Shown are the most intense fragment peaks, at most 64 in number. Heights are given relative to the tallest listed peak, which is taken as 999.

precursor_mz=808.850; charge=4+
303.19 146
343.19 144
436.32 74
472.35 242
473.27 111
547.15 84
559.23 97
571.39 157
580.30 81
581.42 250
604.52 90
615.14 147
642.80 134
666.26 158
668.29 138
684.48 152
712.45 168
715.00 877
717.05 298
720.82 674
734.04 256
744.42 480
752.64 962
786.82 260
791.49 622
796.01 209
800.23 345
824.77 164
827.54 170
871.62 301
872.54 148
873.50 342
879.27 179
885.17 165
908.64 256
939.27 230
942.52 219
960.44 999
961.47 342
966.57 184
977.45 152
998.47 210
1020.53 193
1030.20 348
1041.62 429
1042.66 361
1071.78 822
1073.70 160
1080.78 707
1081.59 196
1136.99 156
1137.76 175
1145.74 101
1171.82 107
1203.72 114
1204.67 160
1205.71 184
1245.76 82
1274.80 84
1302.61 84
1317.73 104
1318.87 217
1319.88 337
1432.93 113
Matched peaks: 303.19: y2 +QR, 581.42: y4 +YD, 873.50: y6 +EY, 960.44: y7 +S, 1073.70: y8 +I, 1302.61: y10 +QT, 604.52: b10++, 668.29: b11++ +Q, 734.04: b12++ +M, 908.64: b15++ +ADY, 1030.20: b17++ +DQ, 1080.78: b18++ +T, 720.82: b18+++, 1136.99: b19++ +I, 942.52: y7-H2O, 1171.82: b20-H2O++, 744.42: y5 or b6, 1317.73: b22-H2O++ or b11-H2O, 961.47: y7 isotope
Candidates, best first:
- YHADKETQYAQMADYDQTISEYYDQR, probability 99%
Mods: none
Molecular formula: C140H198N36O51S
Monoisotopic mass: 3231.3727 Da
Protein: NADPH-dependent oxidoreductase (nfrA, Q99WJ6)
Location: 189-214
Species: Staphylococcus aureus
Residues whose order the peaks leave open: Y1-A10, A13-Y15, E21-Y22, Y23-D24, Q25-R26

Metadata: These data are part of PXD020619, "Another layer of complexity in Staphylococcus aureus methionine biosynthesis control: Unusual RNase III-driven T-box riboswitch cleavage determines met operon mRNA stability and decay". The sample originates from Staphylococcus aureus subsp. aureus str. Newman. The sample: strain: Newman; material: cells; medium: chemically defined medium without methionine; treatment: methionine addition after methionine deprivation; dose: 10 mM methionine. Cleaved with trypsin. Fragment masses are of low resolution, good to about 0.5 m/z.